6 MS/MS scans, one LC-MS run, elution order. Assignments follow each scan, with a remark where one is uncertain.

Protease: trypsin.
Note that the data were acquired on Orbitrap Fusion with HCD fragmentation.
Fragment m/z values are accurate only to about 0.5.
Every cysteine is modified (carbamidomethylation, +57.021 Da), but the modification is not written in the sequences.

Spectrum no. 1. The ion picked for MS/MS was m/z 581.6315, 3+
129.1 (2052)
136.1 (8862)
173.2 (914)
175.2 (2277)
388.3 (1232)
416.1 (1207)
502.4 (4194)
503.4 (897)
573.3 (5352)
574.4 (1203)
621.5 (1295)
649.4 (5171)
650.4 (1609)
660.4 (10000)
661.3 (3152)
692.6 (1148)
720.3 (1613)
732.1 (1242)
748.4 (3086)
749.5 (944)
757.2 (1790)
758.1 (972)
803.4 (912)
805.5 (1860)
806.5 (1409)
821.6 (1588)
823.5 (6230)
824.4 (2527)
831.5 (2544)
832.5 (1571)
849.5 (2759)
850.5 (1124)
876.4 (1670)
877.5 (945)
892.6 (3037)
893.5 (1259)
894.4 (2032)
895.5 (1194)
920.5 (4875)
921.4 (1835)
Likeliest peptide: TYRVEVTAYSANNVR [0.99]
Chemical formula: C75H119N23O25; Cleavage: one end was not made by the enzyme
Interpreted peaks:
mz,ion
136.1,Imm-Y
175.2,y1
388.3,y3
502.4,y4
503.4,y4 isotope
573.3,y5
574.4,y5 isotope
621.5,b11++
649.4,b5
650.4,b5 isotope
660.4,y6
661.3,y6 isotope
748.4,b6
749.5,b6 isotope
805.5,y7-H2O
821.6,y14++
823.5,y7
824.4,y7 isotope
831.5,b7-H2O
832.5,b7-H2O isotope
849.5,b7
850.5,b7 isotope
876.4,y8-H2O
877.5,y8-H2O isotope
894.4,y8
895.5,y8 isotope
920.5,b8
921.4,b8 isotope

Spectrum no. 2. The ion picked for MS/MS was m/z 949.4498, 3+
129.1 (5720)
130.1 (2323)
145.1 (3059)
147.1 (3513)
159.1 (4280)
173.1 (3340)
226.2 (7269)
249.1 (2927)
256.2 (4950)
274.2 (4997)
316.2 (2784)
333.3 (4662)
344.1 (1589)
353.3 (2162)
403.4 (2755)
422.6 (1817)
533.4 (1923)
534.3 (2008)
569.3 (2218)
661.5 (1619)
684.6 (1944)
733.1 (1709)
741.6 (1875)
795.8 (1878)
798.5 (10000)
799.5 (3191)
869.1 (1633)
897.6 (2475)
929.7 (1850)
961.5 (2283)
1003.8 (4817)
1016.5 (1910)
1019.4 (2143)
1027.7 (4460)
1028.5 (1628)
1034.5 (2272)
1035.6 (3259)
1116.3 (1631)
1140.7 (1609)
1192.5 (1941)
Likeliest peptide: TATFM(+15.99)PKPVFNDN(+0.98)GSGMHVHQSLWK [0.45] or TATFMPKPVFNDN(+0.98)GSGM(+15.99)HVHQSLWK [0.25]
These differ only in where the modification sits.
Interpreted peaks (top candidate):
mz,ion
129.1,y1-H2O
145.1,a2
147.1,y1
159.1,Imm-W
173.1,b2
256.2,b3-H2O
274.2,b3
316.2,y2-NH3
333.3,y2
533.4,y4
661.5,y5
741.6,y13++
798.5,y6
799.5,y6 isotope
897.6,y7
929.7,y16++
961.5,a9
1027.7,y18++
1034.5,y8

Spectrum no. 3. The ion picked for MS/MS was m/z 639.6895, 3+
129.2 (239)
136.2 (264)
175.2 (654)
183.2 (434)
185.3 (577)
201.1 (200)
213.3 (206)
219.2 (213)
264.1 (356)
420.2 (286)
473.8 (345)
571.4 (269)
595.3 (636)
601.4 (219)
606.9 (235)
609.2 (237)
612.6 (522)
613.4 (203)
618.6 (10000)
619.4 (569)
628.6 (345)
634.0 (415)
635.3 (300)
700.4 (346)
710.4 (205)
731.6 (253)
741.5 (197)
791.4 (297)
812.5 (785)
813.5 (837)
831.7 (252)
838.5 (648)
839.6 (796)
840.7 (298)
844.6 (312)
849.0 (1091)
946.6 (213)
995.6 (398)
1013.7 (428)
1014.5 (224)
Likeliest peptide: none found

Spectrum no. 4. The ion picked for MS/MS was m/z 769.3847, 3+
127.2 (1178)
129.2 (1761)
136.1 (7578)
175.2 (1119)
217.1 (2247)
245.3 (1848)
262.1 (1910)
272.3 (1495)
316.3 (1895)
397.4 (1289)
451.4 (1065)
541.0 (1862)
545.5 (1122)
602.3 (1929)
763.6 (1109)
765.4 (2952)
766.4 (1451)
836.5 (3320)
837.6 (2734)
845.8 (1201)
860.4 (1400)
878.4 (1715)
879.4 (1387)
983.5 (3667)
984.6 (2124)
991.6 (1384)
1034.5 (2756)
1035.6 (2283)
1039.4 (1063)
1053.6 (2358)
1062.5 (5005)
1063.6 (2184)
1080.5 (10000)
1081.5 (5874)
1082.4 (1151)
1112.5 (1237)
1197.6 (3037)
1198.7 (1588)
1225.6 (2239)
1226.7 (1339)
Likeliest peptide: LDRVGYSSLAYPFAYGCIPR with an M+1 precursor [0.99]
Chemical formula: C106H157N27O29S
Interpreted peaks:
mz,ion
136.1,Imm-Y
175.2,y1
272.3,y2
541.0,y9++
602.3,y5
765.4,y6
766.4,y6 isotope
836.5,y7
860.4,b8-H2O
878.4,b8
983.5,y8
984.6,y8 isotope
991.6,b9
1039.4,y18++
1062.5,b10 or y9-H2O
1080.5,y9
1081.5,y9 isotope
1225.6,b11
1226.7,b11 isotope

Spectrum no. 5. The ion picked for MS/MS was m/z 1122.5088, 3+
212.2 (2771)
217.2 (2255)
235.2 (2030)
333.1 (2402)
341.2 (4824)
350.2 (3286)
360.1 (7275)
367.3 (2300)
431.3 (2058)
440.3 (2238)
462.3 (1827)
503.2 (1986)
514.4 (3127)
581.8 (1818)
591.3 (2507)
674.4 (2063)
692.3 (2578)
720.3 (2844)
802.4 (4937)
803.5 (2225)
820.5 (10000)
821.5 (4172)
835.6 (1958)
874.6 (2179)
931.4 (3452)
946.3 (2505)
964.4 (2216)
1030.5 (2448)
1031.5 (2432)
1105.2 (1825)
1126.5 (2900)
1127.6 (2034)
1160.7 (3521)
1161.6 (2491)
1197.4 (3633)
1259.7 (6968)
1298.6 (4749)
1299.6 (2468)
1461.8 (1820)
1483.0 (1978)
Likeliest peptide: ATPHDLGAPNERPFDATNYTAYQDCNLWK [0.90]
Chemical formula: C148H213N41O48S; Cleavage: one end was not made by the enzyme
Interpreted peaks:
mz,ion
333.1,y2
674.4,b7-H2O
692.3,b7
720.3,y5
835.6,y6
874.6,y14++
1126.5,y8
1127.6,y8 isotope
1197.4,y9
1259.7,b12
1298.6,y10
1299.6,y10 isotope
1461.8,y11

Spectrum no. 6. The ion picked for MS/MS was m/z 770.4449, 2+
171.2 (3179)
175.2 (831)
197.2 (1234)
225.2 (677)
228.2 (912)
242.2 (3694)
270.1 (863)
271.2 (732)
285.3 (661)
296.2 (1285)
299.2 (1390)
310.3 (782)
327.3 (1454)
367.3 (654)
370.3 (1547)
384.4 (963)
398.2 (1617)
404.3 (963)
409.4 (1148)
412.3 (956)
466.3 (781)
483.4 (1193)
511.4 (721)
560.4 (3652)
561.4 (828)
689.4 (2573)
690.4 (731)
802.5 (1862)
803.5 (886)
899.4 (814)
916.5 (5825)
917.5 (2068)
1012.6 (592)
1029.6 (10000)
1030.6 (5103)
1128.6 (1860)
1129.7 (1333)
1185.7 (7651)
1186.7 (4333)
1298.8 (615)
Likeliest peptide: LGALGVLNLEGVQTR [0.99]
Chemical formula: C67H118N20O21; Cleavage: one end was not made by the enzyme
Interpreted peaks:
mz,ion
171.2,b2
175.2,y1
225.2,b3-NH3
242.2,b3
327.3,a4
384.4,a5
404.3,y3
412.3,b5
483.4,a6
511.4,b6
560.4,y5
561.4,y5 isotope
689.4,y6
690.4,y6 isotope
802.5,y7
803.5,y7 isotope
899.4,y8-NH3
916.5,y8
917.5,y8 isotope
1012.6,y9-NH3
1029.6,y9
1030.6,y9 isotope
1128.6,y10
1129.7,y10 isotope
1185.7,y11
1186.7,y11 isotope
1298.8,y12